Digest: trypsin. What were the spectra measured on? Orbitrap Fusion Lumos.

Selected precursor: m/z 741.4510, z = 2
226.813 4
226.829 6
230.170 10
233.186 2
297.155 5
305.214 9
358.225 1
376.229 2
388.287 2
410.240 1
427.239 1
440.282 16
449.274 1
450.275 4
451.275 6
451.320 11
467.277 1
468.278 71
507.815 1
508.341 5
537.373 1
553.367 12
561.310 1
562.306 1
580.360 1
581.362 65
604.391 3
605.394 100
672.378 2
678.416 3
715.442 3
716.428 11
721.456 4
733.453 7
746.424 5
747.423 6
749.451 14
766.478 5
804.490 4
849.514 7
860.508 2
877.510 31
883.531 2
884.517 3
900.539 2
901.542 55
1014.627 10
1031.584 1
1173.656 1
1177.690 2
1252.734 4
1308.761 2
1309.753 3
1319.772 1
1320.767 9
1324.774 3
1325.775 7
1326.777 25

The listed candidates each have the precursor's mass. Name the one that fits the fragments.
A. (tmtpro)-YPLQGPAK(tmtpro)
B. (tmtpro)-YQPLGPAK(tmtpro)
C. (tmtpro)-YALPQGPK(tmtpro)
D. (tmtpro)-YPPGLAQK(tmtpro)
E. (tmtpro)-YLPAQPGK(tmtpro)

Candidate E, (tmtpro)-YLPAQPGK(tmtpro).

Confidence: firm
Interpreted peaks:
internal PAQ 297.155
whole tag 305.214
internal LPAQ 410.240
a1 440.282
y6^2 451.275
y1 451.320
b1 468.278
y7^2 507.815
y2 508.341
a2 553.367
b2 581.362
y3 605.394
b3 678.416
y4-18 715.442
y4-17 716.428
a4 721.456
y4 733.453
b4 749.451
y5 804.490
a5 849.514
b5 877.510
y6-17 884.517
y6 901.542
y7 1014.627
b7 1031.584